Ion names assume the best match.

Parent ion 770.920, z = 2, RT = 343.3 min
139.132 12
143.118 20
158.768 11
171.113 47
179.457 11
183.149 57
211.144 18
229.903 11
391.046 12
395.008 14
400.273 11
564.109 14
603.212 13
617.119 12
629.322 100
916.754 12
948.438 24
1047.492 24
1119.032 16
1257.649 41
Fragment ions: {"143.118": "a2", "171.113": "b2", "183.149": "internal LP-28", "211.144": "internal LP", "629.322": "y11(2+)", "948.438": "y8", "1047.492": "y9", "1257.649": "y11"}
Putative IDs:
#1 AVLPIVDNSSQELR - 0.90
Modified residues: none
Theoretical neutral mass: 1539.8257 Da
Explained intensity: 69%
Backbone bonds with an ion: 4 of 13
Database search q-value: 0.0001
Protein: Cytochrome P450 (TRIADDRAFT_55167, B3RU60)
Position in protein: 158-171

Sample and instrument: In terms of species, the sample is from Trichoplax sp. H2. Proteins were proteolysed with trypsin. The instrument was Q Exactive, and the fragmentation method was HCD.